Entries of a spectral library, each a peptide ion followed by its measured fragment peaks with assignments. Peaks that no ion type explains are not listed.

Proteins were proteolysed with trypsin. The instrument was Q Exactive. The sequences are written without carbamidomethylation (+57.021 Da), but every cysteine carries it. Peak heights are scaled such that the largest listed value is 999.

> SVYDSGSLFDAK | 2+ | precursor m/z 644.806
120.081(61) imm(F)
129.102(101) y1-H2O
136.076(699) imm(Y)
147.113(37) y1
159.113(999) a2
187.108(261) b2
201.123(29) y2-NH3
218.150(144) y2
251.102(91) internal-YD-CO
279.096(82) internal-YD
333.175(64) y3
480.247(70) y4
593.319(25) y5
737.383(73) y7
824.408(193) y8
939.432(141) y9
1102.501(211) y10
1103.512(228) y10 iso1
Assignment confidence: very high, 99%

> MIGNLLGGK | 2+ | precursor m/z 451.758
84.081(101) imm(K-NH3)
86.097(999) imm(L/I)
104.053(235) imm(M)
129.102(162) y1-H2O
130.087(35) y1-NH3
147.113(103) y1
217.137(357) a2
261.155(46) y3
374.240(47) y4
658.393(197) y7
771.464(33) y8
Assignment confidence: very high, 98%

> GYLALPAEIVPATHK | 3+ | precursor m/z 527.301
110.071(54) imm(H)
129.102(63) y1-H2O
136.076(477) imm(Y)
141.103(84) internal-PA-CO
157.134(105) internal-LA-CO
169.097(301) internal-PA
185.129(129) internal-LA
193.098(999) a2
221.092(451) b2
277.157(86) y5^2
284.171(71) y2
298.140(230) internal-PAE
334.176(205) b3
405.212(70) b4
411.224(131) internal-LPAE
531.801(263) y10^2
553.310(714) y5
652.379(120) y6
894.505(124) y8
965.533(112) y9
1062.585(90) y10
Assignment confidence: very high, 99%

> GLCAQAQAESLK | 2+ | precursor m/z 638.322
171.113(293) b2
173.092(23) internal-AE-CO
183.077(36) internal-AE-H2O
189.087(16) internal-ES-CO
199.071(16) internal-ES-H2O
200.104(164) internal-AQ
201.088(23) internal-AE
201.123(16) internal-SL
204.081(439) internal-CA-CO
217.083(40) internal-ES
232.076(374) internal-CA
260.197(65) y2
270.110(22) internal-AES-H2O
271.142(86) internal-AQA
274.124(24) internal-LC
288.120(80) internal-AES
303.148(87) a3
311.135(132) internal-QAE-H2O
328.163(67) internal-QAQ
329.147(71) internal-QAE
331.145(503) b3
347.229(465) y3
360.134(311) internal-CAQ
374.186(34) a4
399.201(30) internal-AQAQ
400.185(33) internal-AQAE
402.182(87) b4
431.173(87) internal-CAQA
458.264(70) y4-H2O
476.272(252) y4
513.214(28) b5-NH3
530.241(26) b5
544.760(35) y10-NH3^2
547.313(466) y5
553.268(35) y10^2
601.280(25) b6
657.360(85) y6-H2O
658.345(154) y6-NH3
675.370(321) y6
728.397(26) y7-H2O
746.407(999) y7
856.457(84) y8-H2O
857.439(425) y8-NH3
874.464(617) y8
945.503(727) y9
1088.516(38) y10-NH3
1105.534(301) y10
Assignment confidence: very high, 99%

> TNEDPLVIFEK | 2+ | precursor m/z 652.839
183.149(98) internal-PL-CO
185.165(88) internal-LV-CO
198.086(94) b2-H2O
199.071(296) b2-NH3
211.144(333) internal-PL
213.159(124) internal-LV
216.097(682) b2
226.082(72) internal-NE-H2O
244.090(73) internal-NE
276.155(87) y2
310.212(422) internal-PLV
327.128(79) b3-H2O
328.113(381) b3-NH3
345.140(132) b3
390.199(91) internal-IFE
423.222(515) y3
425.240(104) internal-DPLV
443.143(92) b4-NH3
536.304(329) y4
635.374(157) y5
845.518(999) y7
960.531(216) y8
1089.578(132) y9
1090.574(149) y9 iso1
Assignment confidence: very high, 99%